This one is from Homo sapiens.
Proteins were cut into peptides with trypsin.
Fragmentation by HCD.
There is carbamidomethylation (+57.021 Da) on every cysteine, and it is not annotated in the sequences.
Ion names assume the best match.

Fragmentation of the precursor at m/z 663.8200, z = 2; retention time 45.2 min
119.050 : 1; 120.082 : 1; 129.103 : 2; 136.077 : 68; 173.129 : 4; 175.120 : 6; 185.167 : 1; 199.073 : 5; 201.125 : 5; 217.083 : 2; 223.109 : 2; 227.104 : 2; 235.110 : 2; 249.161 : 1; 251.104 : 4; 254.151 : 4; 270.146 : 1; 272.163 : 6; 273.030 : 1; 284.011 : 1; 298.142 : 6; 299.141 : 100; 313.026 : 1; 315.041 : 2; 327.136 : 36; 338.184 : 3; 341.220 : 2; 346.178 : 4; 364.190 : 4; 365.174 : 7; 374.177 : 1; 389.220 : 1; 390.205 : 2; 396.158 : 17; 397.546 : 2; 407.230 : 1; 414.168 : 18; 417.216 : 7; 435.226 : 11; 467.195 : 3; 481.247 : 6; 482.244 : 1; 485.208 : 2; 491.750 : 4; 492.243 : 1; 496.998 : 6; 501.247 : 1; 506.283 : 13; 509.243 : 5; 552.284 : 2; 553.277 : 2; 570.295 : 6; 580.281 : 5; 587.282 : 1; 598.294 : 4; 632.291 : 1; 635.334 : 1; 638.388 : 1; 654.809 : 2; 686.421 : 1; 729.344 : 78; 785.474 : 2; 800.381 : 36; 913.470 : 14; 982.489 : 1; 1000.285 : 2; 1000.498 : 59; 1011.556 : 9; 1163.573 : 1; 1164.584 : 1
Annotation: 175.120 y1 +R; 338.184 y2 +Y; 501.247 y3 +Y; 632.291 y4 +M; 729.344 y5 +P; 365.174 y5^2; 800.381 y6 +A; 913.470 y7 +L; 1000.498 y8 +S; 982.489 y8-H2O; 491.750 y8-H2O^2; 492.243 y8-NH3^2; 173.129 internal SL-CO; 201.125 internal SL; 254.151 internal SLA-H2O; 272.163 internal SLA; 299.141 internal YY-CO; 327.136 internal YY; 120.082 immonium F; 136.077 immonium Y
Sequence: (ac)-FHSLAPMYYR (0.99)
Modifications: acetylation on the N-terminus
Formula: C63H87N15O15S
Calculated mass: 1325.6227 Da
Precursor mass error: +2.1 ppm
Matched intensity: 70%
Backbone bonds with an ion: 8 of 9
Neutral mass: 1325.625 Da
Residues whose order the peaks leave open: F1-H2